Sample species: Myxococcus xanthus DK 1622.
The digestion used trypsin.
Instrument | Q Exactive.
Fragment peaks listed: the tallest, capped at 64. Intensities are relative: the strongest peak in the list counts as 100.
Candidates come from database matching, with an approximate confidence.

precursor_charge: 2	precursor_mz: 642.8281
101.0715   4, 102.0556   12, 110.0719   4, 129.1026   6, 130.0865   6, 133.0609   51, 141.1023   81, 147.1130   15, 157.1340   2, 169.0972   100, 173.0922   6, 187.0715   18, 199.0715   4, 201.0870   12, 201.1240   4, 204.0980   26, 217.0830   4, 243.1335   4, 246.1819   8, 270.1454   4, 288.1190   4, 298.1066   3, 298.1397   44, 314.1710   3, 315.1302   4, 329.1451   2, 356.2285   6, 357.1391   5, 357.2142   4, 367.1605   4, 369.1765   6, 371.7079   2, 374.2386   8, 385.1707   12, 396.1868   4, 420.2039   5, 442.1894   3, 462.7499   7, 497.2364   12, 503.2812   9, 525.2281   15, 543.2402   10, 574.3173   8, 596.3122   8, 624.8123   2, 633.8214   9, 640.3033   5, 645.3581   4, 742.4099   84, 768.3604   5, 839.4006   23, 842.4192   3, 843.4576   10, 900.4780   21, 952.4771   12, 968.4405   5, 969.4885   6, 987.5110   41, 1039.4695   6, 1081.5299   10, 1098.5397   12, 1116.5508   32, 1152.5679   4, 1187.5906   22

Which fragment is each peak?
147.1130 is y1 +K, 246.1819 is y2 +V, 374.2386 is y3 +Q, 503.2812 is y4 +E, 574.3173 is y5 +A, 645.3581 is y6 +A, 742.4099 is y7 +P, 371.7079 is y7(2+), 843.4576 is y8 +T, 900.4780 is y9 +G, 987.5110 is y10 +S, 1116.5508 is y11 +E, 1187.5906 is y12 +A, 169.0972 is b2 +PA, 298.1397 is b3 +E, 385.1707 is b4 +S, 442.1894 is b5 +G, 543.2402 is b6 +T, 1039.4695 is b11, 129.1026 is y1-18, 130.0865 is y1-17, 356.2285 is y3-18, 357.2142 is y3-17, 1098.5397 is y11-18, 367.1605 is b4-18, 525.2281 is b6-18, 141.1023 is a2, 270.1454 is a3, 633.8214 is precursor-18(2+), 173.0922 is int AE-28, 199.0715 is int ES-18, 201.0870 is int AE, 217.0830 is int ES, 288.1190 is int AES, 329.1451 is int AEQ, 369.1765 is int PAAE, 497.2364 is int PAAEQ, 101.0715 is Imm-Q, 102.0556 is Imm-E

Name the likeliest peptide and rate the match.
PAESGTPAAEQVK (99%)

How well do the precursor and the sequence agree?
By calculation the m/z is 642.8251, which means an error of +4.6 ppm.